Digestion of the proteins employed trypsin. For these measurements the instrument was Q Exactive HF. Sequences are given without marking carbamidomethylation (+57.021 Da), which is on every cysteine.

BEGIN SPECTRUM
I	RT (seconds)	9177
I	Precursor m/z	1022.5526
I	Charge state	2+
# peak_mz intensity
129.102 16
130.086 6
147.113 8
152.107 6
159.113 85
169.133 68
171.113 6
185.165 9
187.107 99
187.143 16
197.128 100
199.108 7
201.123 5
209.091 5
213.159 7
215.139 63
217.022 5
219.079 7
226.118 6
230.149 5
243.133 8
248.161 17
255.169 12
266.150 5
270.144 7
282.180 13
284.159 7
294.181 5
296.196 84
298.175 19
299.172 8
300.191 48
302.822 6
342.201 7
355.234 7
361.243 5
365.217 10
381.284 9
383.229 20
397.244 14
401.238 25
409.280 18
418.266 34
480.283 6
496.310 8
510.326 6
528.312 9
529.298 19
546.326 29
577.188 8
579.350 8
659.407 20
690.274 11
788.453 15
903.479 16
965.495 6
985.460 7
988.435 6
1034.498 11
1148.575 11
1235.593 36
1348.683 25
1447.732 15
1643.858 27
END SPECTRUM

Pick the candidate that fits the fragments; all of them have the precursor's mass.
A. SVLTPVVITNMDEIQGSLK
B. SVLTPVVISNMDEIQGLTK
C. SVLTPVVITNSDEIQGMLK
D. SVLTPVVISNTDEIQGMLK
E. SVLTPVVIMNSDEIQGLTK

Result: B, SVLTPVVISNMDEIQGLTK. Compare the matched b and y ions: 8 for A, 17 for B, 8 for C, 10 for D and 15 for E.

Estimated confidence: confident, 99%
Ion assignments: [(147.113, "y1"), (248.161, "y2"), (361.243, "y3"), (418.266, "y4"), (546.326, "y5"), (659.407, "y6"), (788.453, "y7"), (903.479, "y8"), (1034.498, "y9"), (1148.575, "y10"), (1235.593, "y11"), (1348.683, "y12"), (1447.732, "y13"), (1643.858, "y15"), (187.107, "b2"), (300.191, "b3"), (401.238, "b4"), (129.102, "y1-H2O"), (130.086, "y1-NH3"), (230.149, "y2-H2O"), (528.312, "y5-H2O"), (529.298, "y5-NH3"), (282.180, "b3-H2O"), (383.229, "b4-H2O"), (480.283, "b5-H2O"), (579.350, "b6-H2O"), (159.113, "a2"), (169.133, "internal PV-CO"), (171.113, "internal GL"), (185.165, "internal VL-CO"), (187.143, "internal LT-CO"), (197.128, "internal PV"), (199.108, "internal TP"), (201.123, "internal IS"), (213.159, "internal VL"), (215.139, "internal LT"), (243.133, "internal EI"), (296.196, "internal PVV"), (298.175, "internal TPV"), (299.172, "internal IQG"), (397.244, "internal TPVV"), (409.280, "internal PVVI"), (496.310, "internal PVVIS")]